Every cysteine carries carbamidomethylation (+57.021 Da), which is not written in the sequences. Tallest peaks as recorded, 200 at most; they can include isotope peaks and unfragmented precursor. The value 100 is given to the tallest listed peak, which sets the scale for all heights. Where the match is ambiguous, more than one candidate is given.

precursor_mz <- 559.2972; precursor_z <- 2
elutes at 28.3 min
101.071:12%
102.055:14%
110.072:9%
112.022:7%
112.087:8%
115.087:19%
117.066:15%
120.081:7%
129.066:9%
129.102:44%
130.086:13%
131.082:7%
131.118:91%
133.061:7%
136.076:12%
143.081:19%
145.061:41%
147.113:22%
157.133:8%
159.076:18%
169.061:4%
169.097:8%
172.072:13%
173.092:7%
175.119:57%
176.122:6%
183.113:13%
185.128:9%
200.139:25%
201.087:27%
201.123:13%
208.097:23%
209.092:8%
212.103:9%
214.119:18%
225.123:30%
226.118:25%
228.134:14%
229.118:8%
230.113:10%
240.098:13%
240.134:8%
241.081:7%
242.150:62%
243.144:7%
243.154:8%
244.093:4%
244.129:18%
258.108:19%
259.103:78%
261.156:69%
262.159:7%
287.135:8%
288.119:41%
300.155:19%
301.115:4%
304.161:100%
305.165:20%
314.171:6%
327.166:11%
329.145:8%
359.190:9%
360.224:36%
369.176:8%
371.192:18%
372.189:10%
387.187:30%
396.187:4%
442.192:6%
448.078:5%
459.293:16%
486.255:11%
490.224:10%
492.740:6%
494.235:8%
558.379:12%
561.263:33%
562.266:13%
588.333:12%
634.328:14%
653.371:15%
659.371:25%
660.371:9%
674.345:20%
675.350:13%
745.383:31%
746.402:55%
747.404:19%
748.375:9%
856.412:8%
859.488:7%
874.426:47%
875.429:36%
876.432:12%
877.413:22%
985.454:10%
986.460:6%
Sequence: SGNLSAEVVNK (0.99)
Modifications: none
Formula: C46H80N14O18
Monoisotopic mass: 1116.5775 Da
Cleavages seen: 9 of 10
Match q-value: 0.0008
Termini: one end was not made by the enzyme
Order not fixed by the main ion series: S1-G2
Marked peaks:
y1 +K	147.113
y2 +N	261.156
y3 +V	360.224
y4 +V	459.293
y5 +E	588.333
y6 +A	659.371
y7 +S	746.402
y8 +L	859.488
b2 +SG	145.061
b3 +N	259.103
b4 +L	372.189
y1-H2O	129.102
y1-NH3	130.086
y2-H2O	243.144
y2-NH3	244.129
b5-NH3	442.192
a2	117.066
internal-SAE	288.119
internal-AEV	300.155
internal-SAEV	387.187
imm. E	102.055
y2 13C	262.159
y6 13C	660.371
y7 13C	747.404

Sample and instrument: The specimen is from Synechococcus elongatus PCC 7942 = FACHB-805. Recorded for this sample: strain: PCC 7942; material: isolated thylakoid membranes; genotype: wild type; medium: BG11; treatment: growth light (40 µmol photons m-2 s-1); time: 14 days. Digest: trypsin. MS used: Q Exactive.